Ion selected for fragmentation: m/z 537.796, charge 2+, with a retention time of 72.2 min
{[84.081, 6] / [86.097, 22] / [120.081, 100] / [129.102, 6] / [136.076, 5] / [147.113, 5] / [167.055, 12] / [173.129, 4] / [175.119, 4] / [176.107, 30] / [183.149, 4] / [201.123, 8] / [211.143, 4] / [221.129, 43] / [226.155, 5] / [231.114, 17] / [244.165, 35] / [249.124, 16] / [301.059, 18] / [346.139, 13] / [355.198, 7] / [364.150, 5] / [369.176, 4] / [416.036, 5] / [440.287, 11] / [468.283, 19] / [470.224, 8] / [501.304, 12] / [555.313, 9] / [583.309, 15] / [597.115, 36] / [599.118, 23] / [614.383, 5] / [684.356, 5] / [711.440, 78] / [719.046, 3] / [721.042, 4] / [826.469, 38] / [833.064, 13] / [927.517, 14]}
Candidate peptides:
1. FTDPLSGIPK: very high
Elemental formula: C50H79N11O15
Calculated monoisotopic mass: 1073.5757 Da
Cleavages seen: 7 of 9
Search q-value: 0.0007
Species: Homo sapiens
Observed mass: 1073.577 Da
Residues whose order the peaks leave open: S6-I8
Fragment ions:
147.11,y1
244.17,y2
501.30,y5
614.38,y6
711.44,y7
826.47,y8
927.52,y9
249.12,b2
364.15,b3
129.10,y1-H2O
226.16,y2-H2O
231.11,b2-H2O
346.14,b3-H2O
221.13,a2
173.13,int LS-CO
183.15,int PL-CO
201.12,int LS
211.14,int PL
355.20,int PLSG
468.28,int PLSGI
84.08,imm(K-NH3)
86.10,imm(L/I)
120.08,imm(F)

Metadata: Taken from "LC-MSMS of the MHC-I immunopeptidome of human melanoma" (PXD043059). The origin of the sample is Homo sapiens. Sample details: extract: MHC class I immunoprecipitated peptides. Enzyme: none (no digestion step). MS used: orbitrap.